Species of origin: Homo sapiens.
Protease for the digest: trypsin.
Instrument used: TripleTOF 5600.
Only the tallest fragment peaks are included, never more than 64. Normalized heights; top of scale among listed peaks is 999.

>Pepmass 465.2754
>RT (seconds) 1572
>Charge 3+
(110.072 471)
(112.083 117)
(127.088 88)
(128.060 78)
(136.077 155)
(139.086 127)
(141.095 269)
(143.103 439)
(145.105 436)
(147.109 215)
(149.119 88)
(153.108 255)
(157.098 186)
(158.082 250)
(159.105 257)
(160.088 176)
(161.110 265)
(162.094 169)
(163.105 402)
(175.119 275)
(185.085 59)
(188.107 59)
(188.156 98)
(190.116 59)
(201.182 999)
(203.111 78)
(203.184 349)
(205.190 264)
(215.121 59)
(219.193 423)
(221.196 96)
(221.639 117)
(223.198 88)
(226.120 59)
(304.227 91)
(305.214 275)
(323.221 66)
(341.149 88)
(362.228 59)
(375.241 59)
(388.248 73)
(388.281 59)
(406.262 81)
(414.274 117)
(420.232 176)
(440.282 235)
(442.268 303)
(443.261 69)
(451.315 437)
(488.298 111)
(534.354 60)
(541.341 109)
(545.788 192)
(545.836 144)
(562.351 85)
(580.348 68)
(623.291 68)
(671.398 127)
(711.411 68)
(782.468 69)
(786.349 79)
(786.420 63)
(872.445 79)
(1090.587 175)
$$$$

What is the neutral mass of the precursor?
Taking the proton mass 1.00728 off the m/z and then multiplying by 3 gives 1392.804 Da.

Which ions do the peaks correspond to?
110.072 [immonium H] | 221.639 [b1(2+)] | 305.214 [cleaved tag] | 414.274 [a1] | 442.268 [b1] | 451.315 [y1] | 541.341 [b2] | 562.351 [y2-H2O] | 711.411 [y3]

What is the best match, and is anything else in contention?
[iTRAQ8plex]-HVAAMEK[iTRAQ8plex]
Certainty: 0.85
Not ruled out: anything else [0.15]

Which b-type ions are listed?
b1 and b2.

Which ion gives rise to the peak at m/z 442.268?
m/z 442.268 is labelled b1, which refers to the first residue (H), charge 1+.

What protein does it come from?
Hexokinase HKDC1 (HKDC1, Q2TB90), residues 338 to 344.